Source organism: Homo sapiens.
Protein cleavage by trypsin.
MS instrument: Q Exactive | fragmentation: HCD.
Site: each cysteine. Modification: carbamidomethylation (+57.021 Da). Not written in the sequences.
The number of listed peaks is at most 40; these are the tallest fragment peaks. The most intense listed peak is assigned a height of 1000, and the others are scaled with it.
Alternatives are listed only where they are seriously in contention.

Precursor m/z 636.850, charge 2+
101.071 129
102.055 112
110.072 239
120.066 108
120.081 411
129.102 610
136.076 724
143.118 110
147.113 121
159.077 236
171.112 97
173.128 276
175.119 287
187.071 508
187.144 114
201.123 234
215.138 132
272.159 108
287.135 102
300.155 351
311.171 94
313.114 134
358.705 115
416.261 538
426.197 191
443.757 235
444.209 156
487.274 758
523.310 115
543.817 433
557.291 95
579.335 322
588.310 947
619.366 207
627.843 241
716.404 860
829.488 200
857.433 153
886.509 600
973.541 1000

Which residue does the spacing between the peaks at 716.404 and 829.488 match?
The difference is 113.084, which corresponds to leucine or isoleucine (L/I), residue mass 113.084.

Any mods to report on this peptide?
Modifications to report: none.

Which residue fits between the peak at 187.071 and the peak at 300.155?
Subtraction gives 113.084, which matches the residue mass of leucine or isoleucine (L/I) (113.084).

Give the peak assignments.
y1 +R at 175.119; y4 +LAG at 416.261; y6 +GD at 588.310; y7 +K at 716.404; y7++ at 358.705; y8 +L at 829.488; y9 +G at 886.509; y9++ at 443.757; y10 +S at 973.541; y10++ at 487.274; y11++ +L at 543.817; y12++ +A at 579.335; b2 +DA at 187.071; b3 +L at 300.155; b5 +SG at 444.209; b6 +L at 557.291; b9 +KGD at 857.433; b5-H2O at 426.197; a2 at 159.077; a3 at 272.159; prec-H2O++ at 627.843; int. GL-CO at 143.118; int. GL at 171.112; int. LS-CO at 173.128; int. LS at 201.123

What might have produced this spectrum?
DALSGLKGDLAGR
Confidence in the match: 99%

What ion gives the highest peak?
Assignment for m/z 973.541: y10, i.e. the last 10 residues (SGLKGDLAGR), charge 1+.